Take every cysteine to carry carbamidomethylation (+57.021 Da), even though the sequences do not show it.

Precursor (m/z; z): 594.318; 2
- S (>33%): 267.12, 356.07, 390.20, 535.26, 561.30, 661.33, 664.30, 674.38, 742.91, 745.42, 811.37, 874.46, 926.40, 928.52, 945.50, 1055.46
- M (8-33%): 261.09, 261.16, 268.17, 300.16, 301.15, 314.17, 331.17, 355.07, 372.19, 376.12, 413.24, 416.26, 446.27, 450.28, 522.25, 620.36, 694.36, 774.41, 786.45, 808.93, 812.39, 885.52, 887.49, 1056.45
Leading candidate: ELAEALDAVTR, 0.99
Calculated mass: 1186.6194 Da | Intensity explained: 23% | Bonds covered: 6 of 10 | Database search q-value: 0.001 | Protein's organism: Myxococcus xanthus
Fragment assignments: 300.16 = internal-ALD; 314.17 = b3; 446.27 = y4; 561.30 = y5; 674.38 = y6; 745.42 = y7; 874.46 = y8; 945.50 = y9

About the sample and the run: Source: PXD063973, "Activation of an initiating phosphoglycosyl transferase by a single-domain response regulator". The origin of the sample is Myxococcus xanthus DK 1622. Conditions of this sample: strain: DK1622 background; material: cells. Proteolysis: trypsin. These are HCD spectra acquired on Orbitrap Exploris 480.